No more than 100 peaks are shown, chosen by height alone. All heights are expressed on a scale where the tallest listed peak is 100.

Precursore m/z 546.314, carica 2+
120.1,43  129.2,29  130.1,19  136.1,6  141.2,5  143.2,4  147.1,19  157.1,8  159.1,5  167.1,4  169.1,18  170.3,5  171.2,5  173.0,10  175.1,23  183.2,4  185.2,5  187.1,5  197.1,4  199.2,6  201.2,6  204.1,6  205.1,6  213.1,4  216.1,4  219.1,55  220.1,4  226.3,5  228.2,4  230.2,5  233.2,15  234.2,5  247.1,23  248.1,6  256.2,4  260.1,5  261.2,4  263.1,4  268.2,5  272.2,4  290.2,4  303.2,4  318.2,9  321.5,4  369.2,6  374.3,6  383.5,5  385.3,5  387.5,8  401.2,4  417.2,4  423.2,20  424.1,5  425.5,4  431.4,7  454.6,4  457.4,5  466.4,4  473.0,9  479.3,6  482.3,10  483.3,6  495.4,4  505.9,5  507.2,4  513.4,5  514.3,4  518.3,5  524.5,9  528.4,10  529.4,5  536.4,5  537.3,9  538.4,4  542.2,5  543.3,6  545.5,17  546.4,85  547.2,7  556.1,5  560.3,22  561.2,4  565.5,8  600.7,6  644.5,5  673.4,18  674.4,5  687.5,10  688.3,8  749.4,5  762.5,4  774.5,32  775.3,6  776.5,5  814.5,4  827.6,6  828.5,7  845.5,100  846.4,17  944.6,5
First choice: FVATIEQKR
Match confidence: firm
Modifications: none
Monoisotopic mass: 1090.6135 Da
Share of listed intensity explained: 40%
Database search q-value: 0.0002
Order taken from the database: none
Matched peaks: 845.5 y7, 219.1 a2, 774.5 y6, 175.1 y1, 247.1 b2, 560.3 y4, 423.2 y7++, 673.4 y5, 846.4 y7 13C, 318.2 b3, 473.0 y8++, 537.3 precursor-H2O++, 157.1 y1-H2O, 431.4 y3, 828.5 y7-NH3, 827.6 y7-H2O, 543.3 y4-NH3, 775.3 y6 13C, 944.6 y8, 674.4 y5 13C, 303.2 y2, 290.2 a3, 561.2 y4 13C, 401.2 b4-H2O

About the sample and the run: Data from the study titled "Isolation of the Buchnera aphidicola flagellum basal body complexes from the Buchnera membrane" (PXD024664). The analysed material came from Buchnera aphidicola str. APS (Acyrthosiphon pisum). Experimental condition: strain: APS (symbiont of Acyrthosiphon pisum); material: Buchnera cells isolated from pea aphids; host: Acyrthosiphon pisum line LSR1, 4th instar. Cleavage enzyme: trypsin. Instrument for these spectra: Orbitrap Fusion. MS2 resolution: low (0.5 m/z tolerance).